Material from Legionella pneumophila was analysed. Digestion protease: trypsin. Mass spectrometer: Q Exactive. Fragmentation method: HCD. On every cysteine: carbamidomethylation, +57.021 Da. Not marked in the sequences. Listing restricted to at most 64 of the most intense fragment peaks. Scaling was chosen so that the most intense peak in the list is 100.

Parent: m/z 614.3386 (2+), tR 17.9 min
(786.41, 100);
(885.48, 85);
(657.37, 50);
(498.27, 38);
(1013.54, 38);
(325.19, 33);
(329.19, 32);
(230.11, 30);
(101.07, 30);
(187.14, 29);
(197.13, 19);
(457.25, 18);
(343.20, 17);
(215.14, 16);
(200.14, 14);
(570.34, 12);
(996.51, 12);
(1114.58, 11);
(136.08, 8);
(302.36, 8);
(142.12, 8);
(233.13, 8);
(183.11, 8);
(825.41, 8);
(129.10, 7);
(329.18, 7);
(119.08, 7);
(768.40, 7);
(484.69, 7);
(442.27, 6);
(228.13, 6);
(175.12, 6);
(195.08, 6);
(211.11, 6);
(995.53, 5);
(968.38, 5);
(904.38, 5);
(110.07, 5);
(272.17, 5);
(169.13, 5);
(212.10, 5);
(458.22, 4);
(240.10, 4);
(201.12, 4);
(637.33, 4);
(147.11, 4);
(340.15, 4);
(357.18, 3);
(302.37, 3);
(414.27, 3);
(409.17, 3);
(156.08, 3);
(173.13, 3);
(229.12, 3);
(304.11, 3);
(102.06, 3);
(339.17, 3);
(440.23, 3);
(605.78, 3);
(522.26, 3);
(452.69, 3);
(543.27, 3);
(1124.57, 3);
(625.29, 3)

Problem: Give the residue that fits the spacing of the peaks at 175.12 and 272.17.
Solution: They sit 97.05 apart, and that matches proline (P) (residue mass 97.05).

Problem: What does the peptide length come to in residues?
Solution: 11 amino acid residues.

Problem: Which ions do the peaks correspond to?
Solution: 101.07 (imm. Q), 102.06 (imm. E), 173.13 (SL-CO internal), 175.12 (y1), 183.11 (SL-H2O internal), 187.14 (a2), 197.13 (b2-H2O), 200.14 (QV-CO internal), 201.12 (SL internal), 211.11 (VE-H2O internal), 212.10 (TQ-H2O internal), 215.14 (b2), 228.13 (QV internal), 229.12 (VE internal), 230.11 (TQ internal), 272.17 (y2), 325.19 (b3-H2O), 329.18 (TQV internal), 329.19 (y3), 339.17 (QVE-H2O internal), 343.20 (b3), 357.18 (QVE internal), 414.27 (a4), 440.23 (y4-NH3), 442.27 (b4), 457.25 (y4), 458.22 (TQVE internal), 498.27 (y9-H2O²⁺), 570.34 (y5), 657.37 (y6), 768.40 (y7-H2O), 786.41 (y7), 885.48 (y8), 995.53 (y9-H2O), 996.51 (y9-NH3), 1013.54 (y9), 1114.58 (y10)

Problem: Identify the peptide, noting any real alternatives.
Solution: ITQVESLQGPR
Reliability: 0.99

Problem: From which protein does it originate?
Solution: Dot/Icm T4SS effector Ceg7 (ceg7, A0AAN5PIY5), residues 258 to 268 (not unique: other genes encoding it, 2).